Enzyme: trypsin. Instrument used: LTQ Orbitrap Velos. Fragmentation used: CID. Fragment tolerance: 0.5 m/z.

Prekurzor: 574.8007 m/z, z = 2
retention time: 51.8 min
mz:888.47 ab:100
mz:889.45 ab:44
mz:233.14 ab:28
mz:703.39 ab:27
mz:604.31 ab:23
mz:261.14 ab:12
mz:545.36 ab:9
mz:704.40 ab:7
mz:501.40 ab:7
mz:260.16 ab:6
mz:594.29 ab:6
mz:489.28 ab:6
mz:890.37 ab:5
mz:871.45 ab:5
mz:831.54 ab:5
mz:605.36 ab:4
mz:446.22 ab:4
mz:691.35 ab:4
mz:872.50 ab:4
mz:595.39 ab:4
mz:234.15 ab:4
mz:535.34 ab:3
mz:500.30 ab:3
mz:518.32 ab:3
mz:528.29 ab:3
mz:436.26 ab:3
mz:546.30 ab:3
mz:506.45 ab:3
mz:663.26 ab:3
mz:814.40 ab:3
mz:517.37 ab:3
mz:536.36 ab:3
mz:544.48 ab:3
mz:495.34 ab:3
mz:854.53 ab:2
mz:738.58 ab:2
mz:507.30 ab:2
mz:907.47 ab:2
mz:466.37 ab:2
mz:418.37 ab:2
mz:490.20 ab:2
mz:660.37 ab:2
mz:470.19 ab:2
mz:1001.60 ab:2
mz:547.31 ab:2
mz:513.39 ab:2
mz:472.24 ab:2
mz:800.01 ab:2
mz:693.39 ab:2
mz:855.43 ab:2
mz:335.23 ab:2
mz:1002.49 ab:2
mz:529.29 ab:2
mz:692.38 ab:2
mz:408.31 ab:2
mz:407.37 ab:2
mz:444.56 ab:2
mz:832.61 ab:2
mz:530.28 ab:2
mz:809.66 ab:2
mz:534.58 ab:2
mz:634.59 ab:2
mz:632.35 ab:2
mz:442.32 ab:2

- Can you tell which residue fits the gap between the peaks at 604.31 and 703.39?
  The residue mass of valine (V) is 99.07, which matches the gap of 99.08.

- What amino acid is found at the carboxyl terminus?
  Lysine, symbol K.

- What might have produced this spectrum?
  FIGQVDNDIK [99%]

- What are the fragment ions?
  y2 (260.16) | y4 (489.28) | y5 (604.31) | y6 (703.39) | y7 (831.54) | y8 (888.47) | y9 (1001.60) | y9(2+) (501.40) | b2 (261.14) | b4 (446.22) | b5 (545.36) | b6 (660.37) | y7-17 (814.40) | b5-17 (528.29) | a2 (233.14) | a5 (517.37) | y4 13C (490.20) | b5 13C (546.30) | y5 13C (605.36) | y6 13C (704.40) | y7 13C (832.61)